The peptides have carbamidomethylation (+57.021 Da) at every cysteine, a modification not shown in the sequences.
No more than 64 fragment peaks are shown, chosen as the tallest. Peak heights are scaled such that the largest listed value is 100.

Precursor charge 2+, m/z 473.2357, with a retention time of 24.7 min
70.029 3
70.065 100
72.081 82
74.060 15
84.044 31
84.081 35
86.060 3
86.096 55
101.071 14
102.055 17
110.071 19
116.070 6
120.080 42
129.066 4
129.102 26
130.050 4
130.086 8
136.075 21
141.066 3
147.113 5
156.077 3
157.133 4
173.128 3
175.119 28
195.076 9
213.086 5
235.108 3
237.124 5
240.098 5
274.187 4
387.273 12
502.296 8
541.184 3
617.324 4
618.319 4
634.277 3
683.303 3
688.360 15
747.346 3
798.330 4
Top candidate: QEADDIVR, 99%
Error: +0.6 ppm | Bond coverage: 6 of 7 | Protein match: Laminin subunit gamma-1 (LAMC1, P11047) | Position in protein: 1192-1199 | Protein's organism: Homo sapiens | Order not shown by the fragments: Q1-E2
Fragment annotation: [(72.081, "imm. V"), (86.096, "imm. L/I"), (84.044, "imm. E-H2O"), (175.119, "y1"), (102.055, "imm. E"), (688.360, "y6"), (101.071, "a1"), (387.273, "y3"), (502.296, "y4"), (240.098, "b2-H2O"), (274.187, "y2"), (617.324, "y5"), (541.184, "b5-H2O")]

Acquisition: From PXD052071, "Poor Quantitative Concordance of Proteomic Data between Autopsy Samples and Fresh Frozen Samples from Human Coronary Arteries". Organism: Homo sapiens. Guanidine extraction, ethanol precipitation, deglycosylation with PNGase F in 18O-water, reduction and alkylation, Trypsin/LysC digestion, C18 cleanup; nanoLC (EASY-Spray C18, 50 cm, 120 min) on Q Exactive HF, DDA top-15 HCD, label-free. Cleaved with trypsin. Instrument used: Q Exactive HF. Fragmentation used: HCD.